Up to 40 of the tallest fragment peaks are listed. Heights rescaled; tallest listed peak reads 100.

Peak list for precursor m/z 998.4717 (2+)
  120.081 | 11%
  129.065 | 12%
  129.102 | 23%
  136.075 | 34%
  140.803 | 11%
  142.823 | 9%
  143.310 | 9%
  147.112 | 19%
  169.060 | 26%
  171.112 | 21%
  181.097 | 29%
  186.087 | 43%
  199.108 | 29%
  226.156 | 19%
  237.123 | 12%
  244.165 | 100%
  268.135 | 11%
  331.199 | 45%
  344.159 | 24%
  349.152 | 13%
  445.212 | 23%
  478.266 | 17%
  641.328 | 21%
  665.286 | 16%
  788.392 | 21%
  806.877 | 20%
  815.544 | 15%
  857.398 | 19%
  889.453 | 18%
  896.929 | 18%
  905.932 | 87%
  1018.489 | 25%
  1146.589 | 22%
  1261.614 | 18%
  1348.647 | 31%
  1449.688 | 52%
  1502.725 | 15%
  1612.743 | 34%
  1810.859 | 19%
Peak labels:
- immonium F, 120.081
- y1-H2O, 129.102
- immonium Y, 136.075
- y1, 147.112
- b2-NH3, 169.060
- internal-PT-CO, 171.112
- internal-PT-H2O, 181.097
- b2, 186.087
- internal-PT, 199.108
- y2-H2O, 226.156
- y2, 244.165
- y3, 331.199
- y4, 478.266
- y5, 641.328
- y6, 788.392
- y13^2+, 806.877
- y14^2+, 857.398
- y7, 889.453
- y15-H2O^2+, 896.929
- y15^2+, 905.932
- y8, 1018.489
- y9, 1146.589
- y10, 1261.614
- y11, 1348.647
- y12, 1449.688
- y13, 1612.743
- y15, 1810.859
Interpretation: GQPTYTSDKETFYFSPK
Confidence: very high
Runners-up: none found
Mods: none | Formula: C92H130N20O30 | Precursor error: +1.3 ppm | Share of listed intensity explained: 83% | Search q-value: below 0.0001 | Protein's organism: Toxoplasma gondii | Precursor neutral mass: 1994.929 Da

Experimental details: The sample was prepared from Toxoplasma gondii ME49. Sample details: strain: ME49; extract: in-gel tryptic digest. Protease: trypsin. The instrument in this experiment was Orbitrap Eclipse.